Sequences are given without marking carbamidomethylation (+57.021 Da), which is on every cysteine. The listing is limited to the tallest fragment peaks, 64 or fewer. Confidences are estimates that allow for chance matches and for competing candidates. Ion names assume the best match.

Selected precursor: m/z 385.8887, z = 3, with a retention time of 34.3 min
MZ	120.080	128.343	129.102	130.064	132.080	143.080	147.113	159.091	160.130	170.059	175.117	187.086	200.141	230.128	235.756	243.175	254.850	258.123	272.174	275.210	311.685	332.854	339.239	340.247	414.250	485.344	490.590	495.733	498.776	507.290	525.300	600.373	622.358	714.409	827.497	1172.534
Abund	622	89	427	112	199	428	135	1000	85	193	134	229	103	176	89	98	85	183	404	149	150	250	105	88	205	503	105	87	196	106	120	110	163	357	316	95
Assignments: 147.113 y1+ | 275.210 y2+ | 485.344 y4+ | 243.175 y4++ | 600.373 y5+ | 714.409 y6+ | 827.497 y7+ | 414.250 y7++ | 507.290 y8++ | 143.080 b2+ | 129.102 y1-H2O+ | 498.776 y8-NH3++ | 230.128 int AW-CO | 258.123 int AW | 339.239 int PLK | 159.091 imm W
Leading candidate: AAWLNDPLKK
ID confidence: near certain
Mods: none
Chemical formula: C54H86N14O14
Error: -0.5 ppm
Explained intensity: 57%
Backbone bonds with an ion: 7 of 9
Protein: Arrestin C-terminal-like domain-containing protein (arrd-25, Q17624)
Location: 54-63
Species: Caenorhabditis elegans
Order not fixed by the main ion series: P7-L8

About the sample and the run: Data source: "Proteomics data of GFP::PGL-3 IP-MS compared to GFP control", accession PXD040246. The sample material stems from Caenorhabditis elegans. Sample conditions: material: embryos; treatment: heat stress (26 °C); extract: GFP-Trap immunoprecipitation. Digestion of the proteins employed trypsin. Peptides were fragmented with HCD and the spectra were recorded on Orbitrap Exploris 480.